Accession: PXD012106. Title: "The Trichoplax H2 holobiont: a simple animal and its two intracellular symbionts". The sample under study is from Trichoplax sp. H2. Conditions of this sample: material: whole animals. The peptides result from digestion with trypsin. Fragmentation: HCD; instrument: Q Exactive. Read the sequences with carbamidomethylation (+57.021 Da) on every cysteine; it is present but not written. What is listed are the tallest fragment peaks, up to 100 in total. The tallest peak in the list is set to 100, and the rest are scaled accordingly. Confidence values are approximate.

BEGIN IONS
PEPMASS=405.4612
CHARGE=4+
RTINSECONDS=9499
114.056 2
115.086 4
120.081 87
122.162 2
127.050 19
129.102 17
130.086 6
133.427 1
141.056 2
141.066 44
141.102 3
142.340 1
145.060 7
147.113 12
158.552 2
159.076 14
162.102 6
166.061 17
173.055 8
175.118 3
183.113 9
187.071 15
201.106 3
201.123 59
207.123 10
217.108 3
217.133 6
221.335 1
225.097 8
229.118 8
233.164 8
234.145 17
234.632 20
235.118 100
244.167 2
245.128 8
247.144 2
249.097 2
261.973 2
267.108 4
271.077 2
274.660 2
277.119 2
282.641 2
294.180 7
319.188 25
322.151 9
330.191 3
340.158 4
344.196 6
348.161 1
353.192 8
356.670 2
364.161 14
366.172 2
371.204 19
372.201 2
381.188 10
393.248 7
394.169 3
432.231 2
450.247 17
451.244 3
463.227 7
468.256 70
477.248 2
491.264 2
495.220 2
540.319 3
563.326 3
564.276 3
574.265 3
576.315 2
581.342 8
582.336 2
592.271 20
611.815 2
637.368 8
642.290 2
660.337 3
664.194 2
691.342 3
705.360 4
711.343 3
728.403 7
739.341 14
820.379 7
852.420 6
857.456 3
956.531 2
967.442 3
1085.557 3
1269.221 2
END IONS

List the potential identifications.
ADLPHEVEFLPHSK (confidence 99%)

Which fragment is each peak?
immonium F	120.081
y1-H2O	129.102
y1-NH3	130.086
y1	147.113
a2	159.076
b2	187.071
y2	234.145
y4++	234.632
internal-PHS	322.151
y3-H2O	353.192
internal-PHE	364.161
y3	371.204
y4-H2O	450.247
internal-DLPH	463.227
y4	468.256
internal-LPHE	477.248
internal-HEVE	495.220
y5-H2O	563.326
y5	581.342
internal-PHEVE	592.271
y10++	611.815
y11++	660.337
y6	728.403
internal-PHEVEF	739.341
y7	857.456
y8	956.531
y9	1085.557